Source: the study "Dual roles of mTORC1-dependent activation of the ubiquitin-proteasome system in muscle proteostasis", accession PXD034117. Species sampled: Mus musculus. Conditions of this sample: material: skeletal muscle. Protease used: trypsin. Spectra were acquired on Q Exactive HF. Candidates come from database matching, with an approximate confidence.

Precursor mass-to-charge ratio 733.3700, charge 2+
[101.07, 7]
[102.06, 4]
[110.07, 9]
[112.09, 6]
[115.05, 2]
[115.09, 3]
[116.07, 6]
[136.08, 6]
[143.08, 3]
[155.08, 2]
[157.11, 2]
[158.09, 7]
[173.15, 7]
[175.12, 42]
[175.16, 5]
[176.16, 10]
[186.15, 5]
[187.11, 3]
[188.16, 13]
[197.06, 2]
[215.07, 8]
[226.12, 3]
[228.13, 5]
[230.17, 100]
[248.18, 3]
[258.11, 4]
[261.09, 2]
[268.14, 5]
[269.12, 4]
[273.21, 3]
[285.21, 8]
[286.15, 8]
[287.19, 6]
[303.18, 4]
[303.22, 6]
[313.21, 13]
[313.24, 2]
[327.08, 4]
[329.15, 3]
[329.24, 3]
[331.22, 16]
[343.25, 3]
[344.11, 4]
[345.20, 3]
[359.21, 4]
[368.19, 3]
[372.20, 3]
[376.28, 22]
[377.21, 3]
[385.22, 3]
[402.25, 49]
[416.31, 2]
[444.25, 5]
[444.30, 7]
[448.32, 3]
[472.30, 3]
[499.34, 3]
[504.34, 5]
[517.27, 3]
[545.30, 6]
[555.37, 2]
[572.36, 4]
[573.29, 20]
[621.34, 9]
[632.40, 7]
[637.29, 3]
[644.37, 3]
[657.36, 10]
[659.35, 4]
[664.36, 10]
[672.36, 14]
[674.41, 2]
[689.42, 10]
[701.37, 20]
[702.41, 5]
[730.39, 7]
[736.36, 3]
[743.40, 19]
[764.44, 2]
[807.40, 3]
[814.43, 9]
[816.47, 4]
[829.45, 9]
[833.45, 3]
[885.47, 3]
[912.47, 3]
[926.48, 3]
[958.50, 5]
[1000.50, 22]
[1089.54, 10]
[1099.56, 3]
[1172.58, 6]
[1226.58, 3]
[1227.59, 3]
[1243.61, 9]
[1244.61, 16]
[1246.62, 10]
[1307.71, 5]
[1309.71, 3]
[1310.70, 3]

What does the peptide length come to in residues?
Residue count: 11.

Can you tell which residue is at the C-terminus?
Residue: arginine (R).

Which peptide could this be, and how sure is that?
  (tmt)-M(ox)MEVAAADVQR - 0.99

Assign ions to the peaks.
y1 +R: 175.12
y2 +Q: 303.18
y3 +V: 402.25
y4 +D: 517.27
y6 +AA: 659.35
y7 +A: 730.39
y8 +V: 829.45
y9 +E: 958.50
y10 +M: 1089.54
b1 +(tmt)-M(ox): 377.21
b3 +ME: 637.29
b4 +V: 736.36
b5 +A: 807.40
y1-H2O: 157.11
y1-NH3: 158.09
y2-NH3: 286.15
y3-NH3: 385.22
b2-CH4SO: 444.25
b3-CH4SO: 573.29
b4-CH4SO: 672.36
b5-CH4SO: 743.40
b6-CH4SO: 814.43
b7-CH4SO: 885.47
b8-CH4SO: 1000.50
precursor-CH4SO^2: 701.37
int AAD: 258.11
int AAAD: 329.15
imm(Q): 101.07
imm(E): 102.06
imm(R-NH3): 112.09
tag ion: 230.17